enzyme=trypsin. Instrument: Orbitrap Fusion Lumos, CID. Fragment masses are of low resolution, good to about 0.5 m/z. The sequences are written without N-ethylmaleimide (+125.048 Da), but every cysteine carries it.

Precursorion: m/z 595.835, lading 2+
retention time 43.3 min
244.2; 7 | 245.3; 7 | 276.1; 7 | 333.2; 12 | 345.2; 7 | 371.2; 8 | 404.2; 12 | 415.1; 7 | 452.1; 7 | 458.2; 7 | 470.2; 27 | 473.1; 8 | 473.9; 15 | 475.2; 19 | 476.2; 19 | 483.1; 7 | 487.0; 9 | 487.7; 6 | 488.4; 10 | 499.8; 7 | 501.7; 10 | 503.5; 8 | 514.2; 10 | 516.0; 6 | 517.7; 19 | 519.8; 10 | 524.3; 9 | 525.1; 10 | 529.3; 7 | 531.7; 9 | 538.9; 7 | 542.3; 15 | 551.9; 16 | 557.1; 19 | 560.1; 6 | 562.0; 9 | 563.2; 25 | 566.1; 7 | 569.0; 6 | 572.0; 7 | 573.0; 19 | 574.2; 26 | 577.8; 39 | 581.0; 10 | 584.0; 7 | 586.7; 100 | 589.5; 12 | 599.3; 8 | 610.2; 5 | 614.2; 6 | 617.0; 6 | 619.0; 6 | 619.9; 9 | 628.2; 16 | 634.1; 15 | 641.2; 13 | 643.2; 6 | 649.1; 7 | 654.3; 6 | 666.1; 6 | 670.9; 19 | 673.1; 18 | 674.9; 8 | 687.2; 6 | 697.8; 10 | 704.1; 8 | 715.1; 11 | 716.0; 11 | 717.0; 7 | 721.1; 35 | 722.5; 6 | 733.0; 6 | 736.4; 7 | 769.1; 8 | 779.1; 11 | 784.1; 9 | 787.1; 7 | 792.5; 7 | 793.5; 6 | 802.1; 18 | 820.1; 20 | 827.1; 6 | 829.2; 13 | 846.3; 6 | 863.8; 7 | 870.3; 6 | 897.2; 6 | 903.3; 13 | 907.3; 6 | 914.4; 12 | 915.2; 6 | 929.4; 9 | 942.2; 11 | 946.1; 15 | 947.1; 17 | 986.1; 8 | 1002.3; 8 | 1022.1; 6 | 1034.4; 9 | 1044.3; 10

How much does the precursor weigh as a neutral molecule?
Subtract 1.00728 from the m/z and multiply the result by 2: 1189.655 Da.

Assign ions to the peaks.
333.2 -> y3, 404.2 -> y4, 475.2 -> y5, 574.2 -> y6, 673.1 -> y7, 802.1 -> y8, 903.3 -> y9, 1002.3 -> y10, 501.7 -> y10++, 617.0 -> b6, 1044.3 -> b11, 458.2 -> y5-NH3, 371.2 -> b4-H2O, 586.7 -> p-H2O++

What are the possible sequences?
STVTEVVAASVK (99%)